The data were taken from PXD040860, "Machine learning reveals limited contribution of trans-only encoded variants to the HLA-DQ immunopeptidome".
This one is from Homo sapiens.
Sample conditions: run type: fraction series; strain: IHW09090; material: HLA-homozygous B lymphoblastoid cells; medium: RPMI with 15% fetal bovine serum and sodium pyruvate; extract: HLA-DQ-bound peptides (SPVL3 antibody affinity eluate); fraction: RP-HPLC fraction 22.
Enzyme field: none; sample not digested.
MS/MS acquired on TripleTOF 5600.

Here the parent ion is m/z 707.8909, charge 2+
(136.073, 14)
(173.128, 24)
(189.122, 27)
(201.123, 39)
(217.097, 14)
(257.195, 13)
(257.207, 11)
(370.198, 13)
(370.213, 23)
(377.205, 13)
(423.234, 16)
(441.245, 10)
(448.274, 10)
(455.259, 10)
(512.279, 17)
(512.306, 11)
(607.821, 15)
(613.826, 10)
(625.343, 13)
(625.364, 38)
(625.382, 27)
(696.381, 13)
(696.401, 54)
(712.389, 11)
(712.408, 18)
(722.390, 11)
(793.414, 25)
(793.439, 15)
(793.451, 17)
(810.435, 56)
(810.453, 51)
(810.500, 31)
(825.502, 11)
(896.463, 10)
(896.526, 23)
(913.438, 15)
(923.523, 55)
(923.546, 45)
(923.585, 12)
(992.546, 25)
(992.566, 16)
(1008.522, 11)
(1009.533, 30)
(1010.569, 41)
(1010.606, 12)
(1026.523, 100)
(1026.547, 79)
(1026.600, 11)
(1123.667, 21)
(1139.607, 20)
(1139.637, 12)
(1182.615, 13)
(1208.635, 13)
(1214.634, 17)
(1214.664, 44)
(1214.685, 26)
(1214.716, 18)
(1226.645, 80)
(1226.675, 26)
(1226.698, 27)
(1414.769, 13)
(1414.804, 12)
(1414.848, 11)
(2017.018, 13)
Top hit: VTPGSKAALANLCIG
Estimated confidence: highly likely
Chemical formula: C61H107N17O19S
Intensity explained: 26%
Bonds covered: 6 of 14
Taxon: Homo sapiens
Fragment ions: 173.128 = a2 | 189.122 = y2 | 201.123 = b2 | 441.245 = int PGSKA | 607.821 = y13 2+ | 613.826 = b13 2+ | 712.408 = b8 | 896.526 = b10 | 992.546 = b11-H2O | 1010.569 = b11 | 1123.667 = b12 | 1208.635 = b13-H2O | 1214.664 = y13 | 1226.645 = b13 | 1414.769 = prec